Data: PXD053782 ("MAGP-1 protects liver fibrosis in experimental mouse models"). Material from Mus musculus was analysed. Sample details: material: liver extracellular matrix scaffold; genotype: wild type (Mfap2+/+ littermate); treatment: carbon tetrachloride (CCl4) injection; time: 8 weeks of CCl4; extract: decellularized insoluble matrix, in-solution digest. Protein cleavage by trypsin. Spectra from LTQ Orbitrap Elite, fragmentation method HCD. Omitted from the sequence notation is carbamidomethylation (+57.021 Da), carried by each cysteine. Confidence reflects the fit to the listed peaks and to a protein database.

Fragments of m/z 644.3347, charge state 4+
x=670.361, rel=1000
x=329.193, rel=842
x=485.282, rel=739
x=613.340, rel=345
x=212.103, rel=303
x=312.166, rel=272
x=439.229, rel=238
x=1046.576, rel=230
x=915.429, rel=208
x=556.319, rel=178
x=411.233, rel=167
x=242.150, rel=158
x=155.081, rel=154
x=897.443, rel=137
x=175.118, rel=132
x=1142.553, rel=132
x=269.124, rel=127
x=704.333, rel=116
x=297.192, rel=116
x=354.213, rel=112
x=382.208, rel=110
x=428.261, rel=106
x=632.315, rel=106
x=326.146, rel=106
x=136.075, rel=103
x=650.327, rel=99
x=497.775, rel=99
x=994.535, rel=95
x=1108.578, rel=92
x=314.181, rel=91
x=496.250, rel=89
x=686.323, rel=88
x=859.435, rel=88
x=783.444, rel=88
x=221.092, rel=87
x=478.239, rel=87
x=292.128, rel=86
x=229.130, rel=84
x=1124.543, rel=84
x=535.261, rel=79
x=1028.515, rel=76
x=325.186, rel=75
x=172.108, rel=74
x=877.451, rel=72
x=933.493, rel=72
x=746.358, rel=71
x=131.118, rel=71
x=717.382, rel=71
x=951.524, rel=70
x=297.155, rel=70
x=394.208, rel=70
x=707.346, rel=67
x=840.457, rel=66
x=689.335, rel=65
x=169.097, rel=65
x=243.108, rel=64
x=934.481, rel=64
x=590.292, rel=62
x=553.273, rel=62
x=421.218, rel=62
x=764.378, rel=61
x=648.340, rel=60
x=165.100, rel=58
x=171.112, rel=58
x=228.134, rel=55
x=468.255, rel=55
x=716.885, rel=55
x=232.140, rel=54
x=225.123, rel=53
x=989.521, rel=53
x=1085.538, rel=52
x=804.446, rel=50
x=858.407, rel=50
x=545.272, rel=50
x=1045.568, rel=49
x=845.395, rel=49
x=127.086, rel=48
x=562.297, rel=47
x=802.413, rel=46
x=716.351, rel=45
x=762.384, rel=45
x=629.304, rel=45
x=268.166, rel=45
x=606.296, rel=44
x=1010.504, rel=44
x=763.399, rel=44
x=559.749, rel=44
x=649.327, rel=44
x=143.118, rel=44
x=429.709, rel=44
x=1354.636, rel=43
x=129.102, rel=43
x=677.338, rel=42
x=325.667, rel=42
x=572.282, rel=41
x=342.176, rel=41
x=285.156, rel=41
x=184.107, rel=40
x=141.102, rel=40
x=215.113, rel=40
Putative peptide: YGAAGGLGGPGGLGGPGGLGGPGGLGGAGVPGR (prob. 0.99)
Mods: none | Chemical formula: C111H176N36O35 | Calculated mass: 2573.3099 Da | Order taken from the database: Y1-G2, A4-L7, P10-G11, P16-L19, P22-G24
Peak assignments: y1 at 175.12; y2 at 232.14; y3 at 329.19; y3++ at 165.10; y4 at 428.26; y5 at 485.28; y6 at 556.32; y7 at 613.34; y8 at 670.36; y9 at 783.44; y12 at 994.54; y12++ at 497.78; y14 at 1108.58; y18++ at 716.89; b2 at 221.09; b3 at 292.13; b7 at 590.29; b9 at 704.33; b11 at 858.41; b12 at 915.43; b13 at 1028.52; b14 at 1085.54; b15 at 1142.55; y2-NH3 at 215.11; y3-NH3 at 312.17; y4-NH3 at 411.23; y5-NH3 at 468.26; b7-H2O at 572.28; b8-H2O at 629.30; b9-H2O at 686.32; b13-H2O at 1010.50; b15-H2O at 1124.54; a7 at 562.30; internal GP-CO at 127.09; internal GL-CO at 143.12; internal GP at 155.08; internal GL at 171.11; internal GGP at 212.10; internal GGL at 228.13; internal GGAG at 243.11; internal GGPG at 269.12; internal GGLG at 285.16; internal LGGP at 325.19; internal PGGLG at 382.21; internal PGGLGG at 439.23; Y immonium at 136.08; y18++ isotope at 717.38